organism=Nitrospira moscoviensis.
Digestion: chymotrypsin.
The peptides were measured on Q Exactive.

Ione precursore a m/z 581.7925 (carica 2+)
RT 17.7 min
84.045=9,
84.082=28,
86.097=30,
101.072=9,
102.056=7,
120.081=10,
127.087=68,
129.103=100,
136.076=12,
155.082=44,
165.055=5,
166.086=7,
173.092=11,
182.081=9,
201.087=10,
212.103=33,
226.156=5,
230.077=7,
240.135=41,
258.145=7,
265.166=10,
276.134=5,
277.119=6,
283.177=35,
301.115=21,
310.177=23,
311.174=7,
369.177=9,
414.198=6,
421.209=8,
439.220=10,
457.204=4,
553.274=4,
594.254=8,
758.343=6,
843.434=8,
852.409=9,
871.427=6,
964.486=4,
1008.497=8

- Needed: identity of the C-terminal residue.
  Tyrosine (Y)

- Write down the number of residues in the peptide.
  11 amino acid residues.

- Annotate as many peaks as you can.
  - y1, 182.081
- y2, 310.177
- y3, 439.220
- y7, 852.409
- y9, 1008.497
- b2, 155.082
- b3, 212.103
- b4, 311.174
- y3-H2O, 421.209
- b7-NH3, 594.254
- a2, 127.087
- a4, 283.177
- int(DN), 230.077
- int(EK-H2O), 240.135
- int(EK), 258.145
- int(DNA), 301.115
- int(PGVD), 369.177
- int(DNAI), 414.198
- imm E-H2O, 84.045
- imm K-NH3, 84.082
- imm L/I, 86.097
- imm E, 102.056
- imm Y, 136.076

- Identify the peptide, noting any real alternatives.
  GPGVDNAIEKY, confident

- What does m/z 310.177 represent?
  You are looking at y2 at m/z 310.177, which corresponds to the last 2 residues (KY), charge 1+.